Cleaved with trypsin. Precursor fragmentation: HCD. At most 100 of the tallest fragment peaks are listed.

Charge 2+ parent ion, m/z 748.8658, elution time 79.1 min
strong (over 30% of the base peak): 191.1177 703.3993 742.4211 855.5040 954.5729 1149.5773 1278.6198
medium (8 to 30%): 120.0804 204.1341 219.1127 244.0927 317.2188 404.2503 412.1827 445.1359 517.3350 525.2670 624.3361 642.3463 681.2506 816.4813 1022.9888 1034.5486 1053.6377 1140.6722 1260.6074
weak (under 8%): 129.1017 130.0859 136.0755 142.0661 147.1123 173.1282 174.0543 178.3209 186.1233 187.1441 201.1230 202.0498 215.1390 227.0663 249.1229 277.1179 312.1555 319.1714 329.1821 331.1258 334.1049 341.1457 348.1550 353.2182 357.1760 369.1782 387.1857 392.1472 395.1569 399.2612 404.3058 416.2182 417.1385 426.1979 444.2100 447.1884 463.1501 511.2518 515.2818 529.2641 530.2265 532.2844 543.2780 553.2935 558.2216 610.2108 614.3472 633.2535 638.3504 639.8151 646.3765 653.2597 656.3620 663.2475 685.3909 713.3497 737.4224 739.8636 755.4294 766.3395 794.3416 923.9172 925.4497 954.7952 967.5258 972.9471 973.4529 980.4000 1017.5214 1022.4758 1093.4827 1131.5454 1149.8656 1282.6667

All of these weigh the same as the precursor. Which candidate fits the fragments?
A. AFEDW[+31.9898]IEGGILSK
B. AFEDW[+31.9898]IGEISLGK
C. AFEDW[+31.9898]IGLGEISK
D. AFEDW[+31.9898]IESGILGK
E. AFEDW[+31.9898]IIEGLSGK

Which one? B, AFEDW[+31.9898]IGEISLGK.

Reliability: probable, 90%
Peaks accounted for:
imm(F)	120.0804
y1-H2O	129.1017
y1-NH3	130.0859
y1	147.1123
IS-CO internal	173.1282
y2-H2O	186.1233
a2	191.1177
IS internal	201.1230
y2	204.1341
b2	219.1127
FE-CO internal	249.1229
FE internal	277.1179
y3	317.2188
DW[+31.9898] internal	334.1049
b3	348.1550
GEIS internal	387.1857
FED internal	392.1472
y4	404.2503
DW[+31.9898]I internal	447.1884
y5	517.3350
FEDW[+31.9898] internal	610.2108
y11++	639.8151
y6	646.3765
a5	653.2597
b5	681.2506
y7-H2O	685.3909
y7	703.3993
y12++	713.3497
parent-H2O++	739.8636
a6	766.3395
b6	794.3416
y8	816.4813
b8	980.4000
y9-NH3	1017.5214
y9	1034.5486
b9	1093.4827
y10	1149.5773
y11-H2O	1260.6074
y11	1278.6198